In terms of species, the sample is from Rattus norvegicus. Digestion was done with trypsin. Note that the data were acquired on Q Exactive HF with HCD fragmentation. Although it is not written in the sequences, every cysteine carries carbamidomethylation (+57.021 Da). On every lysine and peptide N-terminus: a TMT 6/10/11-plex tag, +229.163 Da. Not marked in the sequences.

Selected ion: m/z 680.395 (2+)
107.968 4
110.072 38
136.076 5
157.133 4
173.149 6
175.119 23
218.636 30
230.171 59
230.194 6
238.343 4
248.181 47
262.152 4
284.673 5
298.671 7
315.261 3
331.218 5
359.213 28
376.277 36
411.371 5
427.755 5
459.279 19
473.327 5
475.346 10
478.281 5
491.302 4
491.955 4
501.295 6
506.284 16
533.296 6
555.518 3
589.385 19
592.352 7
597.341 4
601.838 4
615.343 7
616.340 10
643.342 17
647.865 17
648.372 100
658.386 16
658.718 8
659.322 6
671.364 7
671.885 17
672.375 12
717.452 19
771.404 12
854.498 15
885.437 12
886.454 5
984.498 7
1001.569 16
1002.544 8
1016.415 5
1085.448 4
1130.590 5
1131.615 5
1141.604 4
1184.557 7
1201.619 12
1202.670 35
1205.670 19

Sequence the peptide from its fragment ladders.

Precursor m/z 680.395 at 2+ works out to 1358.775 Da neutral mass.

With water plus a proton (19.018) as the starting point, the y ladder from the C-terminus reads:
y1 376.277: +357.259 = K(+229.16)
y2 475.346: +99.069 = V
y3 589.385: +114.039 = N
y4 717.452: +128.067 = Q
y5 854.498: +137.046 = H
y6 1001.569: +147.071 = F
Gap between the last y ion and the whole peptide (MH+): 358.21 = E with the terminal +229.16

From the N-terminus, the b series, with one proton (1.007) as its origin:
b1 359.213: +358.206 = E with the terminal +229.16
b2 506.284: +147.071 = F
b3 643.342: +137.058 = H
b4 771.404: +128.062 = Q
b5 885.437: +114.033 = N
b6 984.498: +99.061 = V
The whole peptide (MH+ - H2O) lies 357.27 above the last b ion, matching K(+229.16)

EFHQNVK, calculated mass 1358.771 Da, is the peptide that was matched.

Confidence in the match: 0.99
Annotated peaks: 376.277 = y1 +K; 475.346 = y2 +V; 589.385 = y3 +N; 717.452 = y4 +Q; 854.498 = y5 +H; 427.755 = y5²⁺; 1001.569 = y6 +F; 501.295 = y6²⁺; 359.213 = b1 +E; 506.284 = b2 +F; 643.342 = b3 +H; 771.404 = b4 +Q; 885.437 = b5 +N; 984.498 = b6 +V; 331.218 = a1; 478.281 = a2; 615.343 = a3; 671.885 = p-NH3²⁺; 110.072 = H immonium; 230.171 = tag ion